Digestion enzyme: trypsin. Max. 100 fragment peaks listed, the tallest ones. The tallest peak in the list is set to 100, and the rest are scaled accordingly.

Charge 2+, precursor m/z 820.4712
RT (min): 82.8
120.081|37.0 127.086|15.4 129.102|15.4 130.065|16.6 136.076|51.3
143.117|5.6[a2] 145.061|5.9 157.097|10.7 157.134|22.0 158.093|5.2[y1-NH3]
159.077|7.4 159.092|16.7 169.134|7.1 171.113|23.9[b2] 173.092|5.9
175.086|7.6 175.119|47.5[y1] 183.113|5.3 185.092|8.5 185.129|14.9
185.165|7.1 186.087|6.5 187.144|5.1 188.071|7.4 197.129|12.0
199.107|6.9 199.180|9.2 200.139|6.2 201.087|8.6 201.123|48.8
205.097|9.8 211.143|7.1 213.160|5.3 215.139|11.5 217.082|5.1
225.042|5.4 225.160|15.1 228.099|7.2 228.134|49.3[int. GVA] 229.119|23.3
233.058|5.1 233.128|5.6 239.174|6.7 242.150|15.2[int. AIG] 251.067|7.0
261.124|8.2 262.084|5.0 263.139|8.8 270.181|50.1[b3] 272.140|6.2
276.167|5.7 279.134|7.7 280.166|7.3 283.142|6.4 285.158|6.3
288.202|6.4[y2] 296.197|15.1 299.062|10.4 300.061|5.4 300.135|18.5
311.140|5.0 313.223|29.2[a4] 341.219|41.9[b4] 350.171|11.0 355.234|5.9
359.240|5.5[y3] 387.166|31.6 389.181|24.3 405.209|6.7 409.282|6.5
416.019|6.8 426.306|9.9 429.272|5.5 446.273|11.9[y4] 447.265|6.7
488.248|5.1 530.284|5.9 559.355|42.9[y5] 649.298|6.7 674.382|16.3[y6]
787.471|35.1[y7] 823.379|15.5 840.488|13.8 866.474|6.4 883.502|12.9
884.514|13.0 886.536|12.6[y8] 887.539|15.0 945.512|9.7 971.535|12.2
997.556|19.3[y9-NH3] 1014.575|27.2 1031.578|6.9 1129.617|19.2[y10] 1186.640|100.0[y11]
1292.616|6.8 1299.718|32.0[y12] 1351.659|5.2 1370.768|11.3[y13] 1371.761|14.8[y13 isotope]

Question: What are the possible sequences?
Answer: IGVAIGDQVLDLSAIR [0.99]

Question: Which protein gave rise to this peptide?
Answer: Fumarylacetoacetase (PTSG_01168, F2U102, Salpingoeca rosetta), residues 33 to 48.

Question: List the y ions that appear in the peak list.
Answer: y1, y2, y3, y4, y5, y6, y7, y8, y10, y11, y12 and y13.